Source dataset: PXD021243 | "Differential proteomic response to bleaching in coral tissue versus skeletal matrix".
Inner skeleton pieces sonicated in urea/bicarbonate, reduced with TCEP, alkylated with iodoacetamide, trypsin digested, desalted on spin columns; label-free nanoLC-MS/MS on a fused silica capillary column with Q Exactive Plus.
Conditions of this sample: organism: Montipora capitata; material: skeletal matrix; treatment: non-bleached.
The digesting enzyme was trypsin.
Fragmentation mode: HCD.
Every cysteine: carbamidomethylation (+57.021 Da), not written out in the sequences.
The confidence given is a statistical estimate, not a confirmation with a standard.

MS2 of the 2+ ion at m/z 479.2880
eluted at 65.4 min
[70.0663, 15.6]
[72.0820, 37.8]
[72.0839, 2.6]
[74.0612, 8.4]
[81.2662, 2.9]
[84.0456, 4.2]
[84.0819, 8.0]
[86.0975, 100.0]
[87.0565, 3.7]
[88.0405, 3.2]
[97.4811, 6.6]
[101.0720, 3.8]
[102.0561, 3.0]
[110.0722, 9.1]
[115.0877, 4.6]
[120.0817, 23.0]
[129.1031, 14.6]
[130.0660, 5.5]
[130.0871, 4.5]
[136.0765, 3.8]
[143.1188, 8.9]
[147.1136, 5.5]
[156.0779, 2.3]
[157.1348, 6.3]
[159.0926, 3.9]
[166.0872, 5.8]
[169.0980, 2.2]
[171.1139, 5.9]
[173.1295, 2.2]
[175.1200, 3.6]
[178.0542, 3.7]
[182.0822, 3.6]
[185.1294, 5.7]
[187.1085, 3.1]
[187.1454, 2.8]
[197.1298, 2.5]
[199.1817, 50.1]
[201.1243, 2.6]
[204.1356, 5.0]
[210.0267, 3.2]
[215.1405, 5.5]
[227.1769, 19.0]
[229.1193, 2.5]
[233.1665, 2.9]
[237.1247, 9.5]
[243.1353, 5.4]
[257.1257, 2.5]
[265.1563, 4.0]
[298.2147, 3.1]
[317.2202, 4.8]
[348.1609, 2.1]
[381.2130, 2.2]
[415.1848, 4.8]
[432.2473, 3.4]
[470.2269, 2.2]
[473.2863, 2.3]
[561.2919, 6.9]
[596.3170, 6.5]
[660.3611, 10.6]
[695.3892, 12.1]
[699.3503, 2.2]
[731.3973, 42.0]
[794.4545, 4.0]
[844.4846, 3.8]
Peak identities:
imm(L/I)	86.0975
a2	199.1817
y7	731.3973
imm(V)	72.0820
b2	227.1769
y1-H2O	129.1031
y6	660.3611
AV-CO internal	143.1188
imm(K-NH3)	84.0819
y5	561.2919
LA-CO internal	157.1348
AV internal	171.1139
LA internal	185.1294
y1	147.1136
y2	204.1356
y3	317.2202
AVED internal	415.1848
y1-NH3	130.0871
imm(E-H2O)	84.0456
y8	844.4846
y4	432.2473
imm(D)	88.0405
b3	298.2147
y2-NH3	187.1085
imm(E)	102.0561
VE-CO internal	201.1243
VE internal	229.1193
Hits:
1. LLAVEDLGK	high
Modifications: none
Bonds covered: 8 of 8
Measured neutral mass: 956.561 Da
Specificity: one end was not made by the enzyme
Residues the ladder does not order: none